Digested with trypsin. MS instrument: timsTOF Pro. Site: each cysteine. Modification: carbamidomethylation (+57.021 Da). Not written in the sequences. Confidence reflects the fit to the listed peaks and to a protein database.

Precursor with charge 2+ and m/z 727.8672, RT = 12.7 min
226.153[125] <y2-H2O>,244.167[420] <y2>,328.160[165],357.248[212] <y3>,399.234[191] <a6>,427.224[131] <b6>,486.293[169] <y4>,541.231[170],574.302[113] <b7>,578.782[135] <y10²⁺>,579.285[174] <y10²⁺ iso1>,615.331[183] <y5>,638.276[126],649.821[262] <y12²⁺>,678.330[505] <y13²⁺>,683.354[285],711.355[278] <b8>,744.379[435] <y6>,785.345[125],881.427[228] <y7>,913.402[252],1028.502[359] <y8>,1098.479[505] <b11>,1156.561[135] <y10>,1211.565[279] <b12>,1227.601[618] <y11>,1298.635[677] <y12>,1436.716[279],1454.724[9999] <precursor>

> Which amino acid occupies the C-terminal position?
K = lysine.

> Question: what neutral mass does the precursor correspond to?
Applying (m/z − 1.00728) × 2 yields 1453.720 Da.

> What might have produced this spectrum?
1. VGAAGAFHEEELPK (prob. 0.99)

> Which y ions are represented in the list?
y2, y3, y4, y5, y6, y7, y8, y10, y11, y12 and y13.

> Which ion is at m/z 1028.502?
At m/z 1028.502 the ion is y8, which denotes the last 8 residues (FHEEELPK), charge 1+.

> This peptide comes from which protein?
MotA/TolQ/ExbB proton channel (Amuc_1238, B2URH8), residues 236 to 249.

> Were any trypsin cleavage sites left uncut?
There are none.